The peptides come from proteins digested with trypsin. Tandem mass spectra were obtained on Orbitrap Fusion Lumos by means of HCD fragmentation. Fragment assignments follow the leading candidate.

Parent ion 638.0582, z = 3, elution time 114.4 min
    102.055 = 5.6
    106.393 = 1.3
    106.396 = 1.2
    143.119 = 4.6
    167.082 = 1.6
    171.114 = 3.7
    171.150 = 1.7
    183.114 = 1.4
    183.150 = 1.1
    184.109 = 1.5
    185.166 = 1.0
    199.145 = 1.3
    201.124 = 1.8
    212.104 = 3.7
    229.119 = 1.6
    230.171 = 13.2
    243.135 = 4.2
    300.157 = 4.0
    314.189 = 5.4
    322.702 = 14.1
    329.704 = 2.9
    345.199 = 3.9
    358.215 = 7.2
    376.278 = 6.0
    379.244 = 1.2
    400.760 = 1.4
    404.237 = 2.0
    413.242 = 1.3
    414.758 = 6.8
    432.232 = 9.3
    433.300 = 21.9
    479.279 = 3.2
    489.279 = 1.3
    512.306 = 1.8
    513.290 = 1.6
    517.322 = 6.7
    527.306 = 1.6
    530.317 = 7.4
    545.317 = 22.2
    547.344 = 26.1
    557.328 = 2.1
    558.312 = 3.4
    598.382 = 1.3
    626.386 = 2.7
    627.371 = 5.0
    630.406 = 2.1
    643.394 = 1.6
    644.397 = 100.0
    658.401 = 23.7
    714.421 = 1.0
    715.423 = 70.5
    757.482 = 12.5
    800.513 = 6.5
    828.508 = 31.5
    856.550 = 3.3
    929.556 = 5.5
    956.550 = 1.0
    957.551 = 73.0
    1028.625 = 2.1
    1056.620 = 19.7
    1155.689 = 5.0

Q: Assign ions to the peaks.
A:
376.278 y1+ +K(tmt)
433.300 y2+ +G
547.344 y3+ +N
644.397 y4+ +P
322.702 y4++
757.482 y5+ +L
379.244 y5++
856.550 y6+ +V
345.199 b1+ +(tmt)-D
432.232 b2+ +S
545.317 b3+ +I
658.401 b4+ +L
715.423 b5+ +G
828.508 b6+ +L
957.551 b7+ +E
1056.620 b8+ +V
1155.689 b9+ +V
530.317 y3-NH3+
626.386 y4-H2O+
627.371 y4-NH3+
314.189 y4-NH3++
527.306 b3-H2O+
404.237 a2+
517.322 a3+
630.406 a4+
800.513 a6+
929.556 a7+
1028.625 a8+
143.119 int. LG-CO
171.114 int. LG
171.150 int. VV-CO
183.114 int. SI-H2O
184.109 int. PN-CO
199.145 int. VV
201.124 int. SI
212.104 int. PN
229.119 int. EV
243.135 int. LE
300.157 int. GLE
413.242 int. LGLE
102.055 imm(E)
230.171 cleaved tag

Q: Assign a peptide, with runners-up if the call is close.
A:
* (tmt)-DSILGLEVVLPNGK(tmt) (0.99)

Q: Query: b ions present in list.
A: b1, b2, b3, b4, b5, b6, b7, b8 and b9.